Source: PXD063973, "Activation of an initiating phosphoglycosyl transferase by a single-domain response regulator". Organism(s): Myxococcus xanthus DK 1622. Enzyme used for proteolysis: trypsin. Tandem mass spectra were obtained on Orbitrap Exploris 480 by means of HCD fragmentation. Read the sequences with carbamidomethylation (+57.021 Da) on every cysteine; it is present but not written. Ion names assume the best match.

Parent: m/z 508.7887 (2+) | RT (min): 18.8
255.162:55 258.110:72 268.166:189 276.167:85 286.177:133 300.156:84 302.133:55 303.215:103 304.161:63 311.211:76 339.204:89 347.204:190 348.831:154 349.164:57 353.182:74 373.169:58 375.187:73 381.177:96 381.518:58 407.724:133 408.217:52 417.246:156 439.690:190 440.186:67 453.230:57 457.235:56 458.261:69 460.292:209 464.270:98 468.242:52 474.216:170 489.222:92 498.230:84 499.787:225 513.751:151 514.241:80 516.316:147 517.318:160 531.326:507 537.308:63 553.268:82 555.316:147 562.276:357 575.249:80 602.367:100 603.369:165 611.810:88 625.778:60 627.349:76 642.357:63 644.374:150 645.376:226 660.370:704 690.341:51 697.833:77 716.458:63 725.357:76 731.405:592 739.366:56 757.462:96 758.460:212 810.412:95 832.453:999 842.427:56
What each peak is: 268.166 is b3-H2O, 276.167 is y2, 286.177 is b3, 302.133 is int TAE, 339.204 is b4-H2O, 347.204 is y3, 407.724 is y8-H2O++, 408.217 is y8-NH3++, 460.292 is y4, 464.270 is y9-H2O++, 468.242 is b5-H2O, 499.787 is prec-H2O++, 531.326 is y5, 642.357 is y6-H2O, 660.370 is y6, 731.405 is y7, 832.453 is y8
Proposed peptide: ALTAEALATR
Confidence: very strong
Lower-ranked matches: none
Mods: none; Theoretical neutral mass: 1015.5662 Da; Cleavages seen: 7 of 9; Protein: Hydrolase, alpha/beta fold family (MXAN_5745, Q1D0E1); Position in protein: 202-211; Measured neutral mass: 1015.563 Da